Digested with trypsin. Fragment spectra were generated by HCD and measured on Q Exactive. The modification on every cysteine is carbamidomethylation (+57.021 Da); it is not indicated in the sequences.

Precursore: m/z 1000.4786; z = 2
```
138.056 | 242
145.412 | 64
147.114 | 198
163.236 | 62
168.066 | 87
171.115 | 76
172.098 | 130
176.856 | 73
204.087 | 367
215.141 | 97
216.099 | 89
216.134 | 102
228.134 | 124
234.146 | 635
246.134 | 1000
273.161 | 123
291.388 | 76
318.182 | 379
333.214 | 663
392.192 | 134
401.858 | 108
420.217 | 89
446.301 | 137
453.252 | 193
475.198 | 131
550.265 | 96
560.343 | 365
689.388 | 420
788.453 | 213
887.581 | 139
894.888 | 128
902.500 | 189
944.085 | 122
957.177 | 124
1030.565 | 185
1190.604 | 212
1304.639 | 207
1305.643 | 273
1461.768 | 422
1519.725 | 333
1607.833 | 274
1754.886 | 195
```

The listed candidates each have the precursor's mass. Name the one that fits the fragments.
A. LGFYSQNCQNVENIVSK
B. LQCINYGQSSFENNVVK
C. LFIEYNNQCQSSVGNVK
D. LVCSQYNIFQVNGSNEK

A - LGFYSQNCQNVENIVSK. Ion matches (b and y): 14 for A, 1 for B, 1 for C and 1 for D.

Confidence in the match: firm, 99%
Identified fragments: y1 +K at 147.114, y2 +S at 234.146, y3 +V at 333.214, y4 +I at 446.301, y5 +N at 560.343, y6 +E at 689.388, y7 +V at 788.453, y8 +N at 902.500, y9 +Q at 1030.565, y10 +C at 1190.604, y11 +N at 1304.639, y13 +SQ at 1519.725, b2 +LG at 171.115, b3 +F at 318.182, y2-H2O at 216.134, b5-H2O at 550.265, internal SQ at 216.099, internal NI at 228.134, y11 isotope at 1305.643